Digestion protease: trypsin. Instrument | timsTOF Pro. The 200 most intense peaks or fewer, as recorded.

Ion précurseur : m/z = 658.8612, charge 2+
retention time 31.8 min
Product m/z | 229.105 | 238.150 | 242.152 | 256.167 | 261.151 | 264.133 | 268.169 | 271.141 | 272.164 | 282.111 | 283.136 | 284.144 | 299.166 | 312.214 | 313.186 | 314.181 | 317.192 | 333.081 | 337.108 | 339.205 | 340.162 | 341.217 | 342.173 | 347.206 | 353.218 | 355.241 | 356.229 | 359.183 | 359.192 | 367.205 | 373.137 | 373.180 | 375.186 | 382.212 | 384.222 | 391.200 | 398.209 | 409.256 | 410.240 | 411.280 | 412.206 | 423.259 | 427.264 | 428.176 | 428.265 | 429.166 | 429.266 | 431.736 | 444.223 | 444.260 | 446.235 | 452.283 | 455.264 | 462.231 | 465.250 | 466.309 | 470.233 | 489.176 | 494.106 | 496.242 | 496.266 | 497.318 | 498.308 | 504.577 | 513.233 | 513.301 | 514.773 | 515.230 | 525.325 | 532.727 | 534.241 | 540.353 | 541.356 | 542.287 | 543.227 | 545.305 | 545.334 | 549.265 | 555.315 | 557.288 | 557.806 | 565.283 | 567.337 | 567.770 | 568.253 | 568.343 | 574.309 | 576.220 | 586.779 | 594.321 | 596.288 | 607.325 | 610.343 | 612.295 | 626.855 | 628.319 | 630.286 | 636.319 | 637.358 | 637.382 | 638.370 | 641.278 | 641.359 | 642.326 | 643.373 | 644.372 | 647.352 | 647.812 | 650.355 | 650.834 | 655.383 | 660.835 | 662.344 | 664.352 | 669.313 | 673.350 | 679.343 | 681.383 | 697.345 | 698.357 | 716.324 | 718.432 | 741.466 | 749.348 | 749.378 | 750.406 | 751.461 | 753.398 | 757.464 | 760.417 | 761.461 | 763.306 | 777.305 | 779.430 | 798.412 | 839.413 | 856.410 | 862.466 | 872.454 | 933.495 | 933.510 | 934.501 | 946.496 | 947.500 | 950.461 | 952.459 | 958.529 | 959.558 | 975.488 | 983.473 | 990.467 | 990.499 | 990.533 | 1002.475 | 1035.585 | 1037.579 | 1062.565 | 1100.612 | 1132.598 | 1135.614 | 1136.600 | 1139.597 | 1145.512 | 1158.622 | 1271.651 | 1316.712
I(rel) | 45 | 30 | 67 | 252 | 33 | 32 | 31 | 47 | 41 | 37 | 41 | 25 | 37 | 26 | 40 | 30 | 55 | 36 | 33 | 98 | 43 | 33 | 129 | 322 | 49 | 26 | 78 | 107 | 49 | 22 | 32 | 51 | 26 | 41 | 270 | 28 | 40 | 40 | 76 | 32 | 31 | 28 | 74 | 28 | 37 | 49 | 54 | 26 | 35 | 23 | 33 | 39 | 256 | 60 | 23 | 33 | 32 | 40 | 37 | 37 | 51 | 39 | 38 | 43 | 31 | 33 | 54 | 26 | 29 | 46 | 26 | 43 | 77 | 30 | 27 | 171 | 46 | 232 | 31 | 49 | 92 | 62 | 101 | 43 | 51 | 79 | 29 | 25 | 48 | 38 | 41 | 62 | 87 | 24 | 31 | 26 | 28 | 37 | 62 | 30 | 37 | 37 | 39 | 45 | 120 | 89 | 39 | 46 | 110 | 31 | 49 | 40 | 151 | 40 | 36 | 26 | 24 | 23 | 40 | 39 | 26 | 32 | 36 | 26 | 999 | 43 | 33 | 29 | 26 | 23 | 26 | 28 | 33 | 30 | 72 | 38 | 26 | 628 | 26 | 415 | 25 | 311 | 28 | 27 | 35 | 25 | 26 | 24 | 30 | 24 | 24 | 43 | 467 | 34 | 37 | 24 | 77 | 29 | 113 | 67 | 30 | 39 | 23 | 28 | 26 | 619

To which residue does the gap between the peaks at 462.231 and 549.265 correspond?
The separation is 87.034, consistent with serine (S) at residue mass 87.032.

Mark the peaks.
242.15 int. GAI, 256.17 b3+, 271.14 int. AAAG, 313.19 int. AGAI, 347.21 y3+, 356.23 a5+, 384.22 b5+, 431.74 y8++, 444.22 y4-H2O+, 455.26 b6+, 462.23 y4+, 549.27 y5+, 557.81 y12-H2O++, 637.36 b8-H2O+, 650.36 precursor-NH3++, 655.38 b8+, 662.34 y6+, 749.38 y7+, 862.47 y8+, 933.50 y9+, 934.50 y9+ 13C, 990.53 y10+, 1132.60 y12+

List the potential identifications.
LAAAGAISLSDTAR
ID confidence: near certain, 99%
Not ruled out: none found

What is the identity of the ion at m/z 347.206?
m/z 347.206 is y3+: the last 3 residues (TAR), charge 1+.